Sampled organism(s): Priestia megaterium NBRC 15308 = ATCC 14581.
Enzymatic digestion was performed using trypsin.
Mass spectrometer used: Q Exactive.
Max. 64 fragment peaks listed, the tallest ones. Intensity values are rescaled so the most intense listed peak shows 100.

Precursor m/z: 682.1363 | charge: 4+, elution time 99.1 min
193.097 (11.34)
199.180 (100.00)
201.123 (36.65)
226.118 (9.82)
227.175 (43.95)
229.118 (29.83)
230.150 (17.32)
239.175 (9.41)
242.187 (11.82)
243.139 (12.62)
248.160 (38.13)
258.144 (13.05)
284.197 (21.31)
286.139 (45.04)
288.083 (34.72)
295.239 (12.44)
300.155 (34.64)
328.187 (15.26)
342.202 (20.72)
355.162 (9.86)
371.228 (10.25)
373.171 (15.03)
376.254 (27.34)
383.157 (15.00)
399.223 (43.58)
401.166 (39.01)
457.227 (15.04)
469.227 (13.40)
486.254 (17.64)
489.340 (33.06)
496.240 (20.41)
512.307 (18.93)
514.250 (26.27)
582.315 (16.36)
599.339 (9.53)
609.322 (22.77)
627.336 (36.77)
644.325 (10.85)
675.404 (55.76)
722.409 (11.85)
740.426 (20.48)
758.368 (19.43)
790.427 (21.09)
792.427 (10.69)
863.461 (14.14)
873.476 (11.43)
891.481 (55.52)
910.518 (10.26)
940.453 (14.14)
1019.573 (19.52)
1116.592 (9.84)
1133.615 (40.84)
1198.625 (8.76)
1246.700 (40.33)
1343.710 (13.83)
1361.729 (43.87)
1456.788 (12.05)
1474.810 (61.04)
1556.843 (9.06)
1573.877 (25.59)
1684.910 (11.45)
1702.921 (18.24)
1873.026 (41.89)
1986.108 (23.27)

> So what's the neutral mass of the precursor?
M = (m/z − 1.00728) × 4 = 2724.516 Da.

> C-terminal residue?
Lysine, K.

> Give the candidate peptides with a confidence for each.
1) ILLDDGLIGLEVLDINKTDGEIKTK (confidence 99%)

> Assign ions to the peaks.
199.180 is a2 | 1474.810 is y13 | 675.404 is y6 | 891.481 is y8 | 286.139 is internal DGL | 227.175 is b2 | 1361.729 is y12 | 399.223 is internal DGLI | 1873.026 is y17 | 1133.615 is y10 | 1246.700 is y11 | 401.166 is internal LDDG | 248.160 is y2 | 627.336 is b6 | 201.123 is internal LD-CO | 288.083 is internal DDG | 300.155 is internal GLE | 489.340 is y4 | 229.118 is internal LD | 376.254 is y3 | 1573.877 is y14 | 1986.108 is y18 | 609.322 is b6-H2O | 284.197 is internal GLI | 790.427 is y7 | 342.202 is internal LLD | 1019.573 is y9 | 1702.921 is y15 | 230.150 is y2-H2O | 328.187 is internal VLD | 457.227 is internal LLDD | 1343.710 is y12-H2O | 1456.788 is y13-H2O | 722.409 is b7-H2O | 242.187 is internal IK | 1684.910 is y15-H2O | 910.518 is b9 | 371.228 is internal EIK | 1116.592 is y10-NH3 | 599.339 is a6 | 1556.843 is y14-NH3

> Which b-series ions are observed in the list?
b2, b6 and b9.

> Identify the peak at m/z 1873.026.
At m/z 1873.026 the ion is y17, which denotes the last 17 residues (GLEVLDINKTDGEIKTK), charge 1+.